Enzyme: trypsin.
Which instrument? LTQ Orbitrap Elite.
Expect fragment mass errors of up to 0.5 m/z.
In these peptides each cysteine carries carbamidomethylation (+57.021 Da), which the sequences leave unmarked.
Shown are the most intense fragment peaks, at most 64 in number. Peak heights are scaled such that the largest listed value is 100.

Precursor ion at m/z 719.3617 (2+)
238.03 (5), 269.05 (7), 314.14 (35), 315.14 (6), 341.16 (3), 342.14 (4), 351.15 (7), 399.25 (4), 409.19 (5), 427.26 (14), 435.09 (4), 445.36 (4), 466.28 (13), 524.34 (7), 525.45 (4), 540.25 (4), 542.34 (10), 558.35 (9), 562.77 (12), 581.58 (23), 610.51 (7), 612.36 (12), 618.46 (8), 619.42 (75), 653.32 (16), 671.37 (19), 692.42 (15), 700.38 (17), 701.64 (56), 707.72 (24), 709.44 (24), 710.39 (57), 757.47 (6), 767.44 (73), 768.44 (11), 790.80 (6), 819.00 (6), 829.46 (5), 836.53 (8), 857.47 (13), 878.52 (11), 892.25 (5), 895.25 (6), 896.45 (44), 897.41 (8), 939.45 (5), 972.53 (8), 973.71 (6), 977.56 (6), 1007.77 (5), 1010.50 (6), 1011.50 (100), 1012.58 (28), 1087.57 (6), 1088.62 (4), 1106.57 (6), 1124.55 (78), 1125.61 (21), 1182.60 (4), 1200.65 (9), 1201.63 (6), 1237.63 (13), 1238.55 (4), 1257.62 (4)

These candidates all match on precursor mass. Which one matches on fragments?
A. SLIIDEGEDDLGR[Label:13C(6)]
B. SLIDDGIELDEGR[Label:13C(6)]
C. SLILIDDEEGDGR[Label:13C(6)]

A, namely SLIIDEGEDDLGR[Label:13C(6)].

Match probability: 99%
Ion assignments: 314.14 is b3, 351.15 is y3, 399.25 is a4, 427.26 is b4, 466.28 is y4, 524.34 is b5-18, 542.34 is b5, 562.77 is y10^2, 619.42 is y11^2, 653.32 is b6-18, 671.37 is b6, 692.42 is y6-18, 700.38 is a7, 767.44 is y7, 768.44 is y7+i, 829.46 is a8, 857.47 is b8, 878.52 is y8-18, 896.45 is y8, 897.41 is y8+i, 972.53 is b9, 973.71 is b9+i, 1011.50 is y9, 1012.58 is y9+i, 1087.57 is b10, 1088.62 is b10+i, 1106.57 is y10-18, 1124.55 is y10, 1125.61 is y10+i, 1182.60 is b11-18, 1200.65 is b11, 1201.63 is b11+i, 1237.63 is y11, 1238.55 is y11+i, 1257.62 is b12